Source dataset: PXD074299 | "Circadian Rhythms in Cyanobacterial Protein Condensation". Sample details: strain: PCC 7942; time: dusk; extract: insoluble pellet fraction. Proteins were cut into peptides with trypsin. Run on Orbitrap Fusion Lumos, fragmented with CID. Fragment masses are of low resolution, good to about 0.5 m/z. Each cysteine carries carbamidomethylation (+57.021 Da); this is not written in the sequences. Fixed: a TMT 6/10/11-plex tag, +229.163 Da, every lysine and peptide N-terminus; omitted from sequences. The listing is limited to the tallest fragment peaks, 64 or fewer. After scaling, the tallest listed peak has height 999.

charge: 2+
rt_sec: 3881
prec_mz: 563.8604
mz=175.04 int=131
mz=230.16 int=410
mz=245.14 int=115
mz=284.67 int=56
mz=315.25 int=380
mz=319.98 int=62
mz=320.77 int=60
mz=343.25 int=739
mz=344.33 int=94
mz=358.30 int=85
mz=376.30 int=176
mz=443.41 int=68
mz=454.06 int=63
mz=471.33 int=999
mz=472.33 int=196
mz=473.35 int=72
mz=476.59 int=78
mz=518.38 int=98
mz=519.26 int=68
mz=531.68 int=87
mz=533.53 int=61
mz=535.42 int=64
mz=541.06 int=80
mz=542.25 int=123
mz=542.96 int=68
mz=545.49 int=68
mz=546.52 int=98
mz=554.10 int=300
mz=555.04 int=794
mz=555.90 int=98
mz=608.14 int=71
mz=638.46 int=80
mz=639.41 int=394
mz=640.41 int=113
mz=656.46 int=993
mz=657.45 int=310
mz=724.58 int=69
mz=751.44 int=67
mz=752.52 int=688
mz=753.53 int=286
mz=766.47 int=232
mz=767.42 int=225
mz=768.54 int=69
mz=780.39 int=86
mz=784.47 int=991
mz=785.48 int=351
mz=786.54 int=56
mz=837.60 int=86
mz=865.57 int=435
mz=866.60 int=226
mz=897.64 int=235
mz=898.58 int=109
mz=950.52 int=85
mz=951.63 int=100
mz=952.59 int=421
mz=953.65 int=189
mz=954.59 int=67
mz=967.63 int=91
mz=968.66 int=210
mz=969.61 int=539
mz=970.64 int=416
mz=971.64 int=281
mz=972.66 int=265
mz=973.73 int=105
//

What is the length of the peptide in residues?
Residues: 8.

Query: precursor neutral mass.
1125.706 Da, from (m/z − 1.00728) × 2.

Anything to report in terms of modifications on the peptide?
None to report.

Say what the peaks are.
* 175.04 = y1 +R
* 656.46 = y6
* 784.47 = y7 +Q
* 343.25 = b1 +I
* 471.33 = b2 +Q
* 639.41 = b4 +PA
* 752.52 = b5 +L
* 865.57 = b6 +I
* 952.59 = b7 +S
* 358.30 = y3-NH3
* 766.47 = y7-H2O
* 315.25 = a1
* 443.41 = a2
* 724.58 = a5
* 837.60 = a6
* 245.14 = y2-NH3 or y4^2
* 555.04 = precursor-H2O^2
* 472.33 = b2 13C
* 640.41 = b4 13C
* 657.45 = y6 13C
* 753.53 = b5 13C
* 785.48 = y7 13C
* 866.60 = b6 13C
* 953.65 = b7 13C

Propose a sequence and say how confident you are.
IQPALISR (prob. 0.99)

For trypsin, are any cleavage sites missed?
None.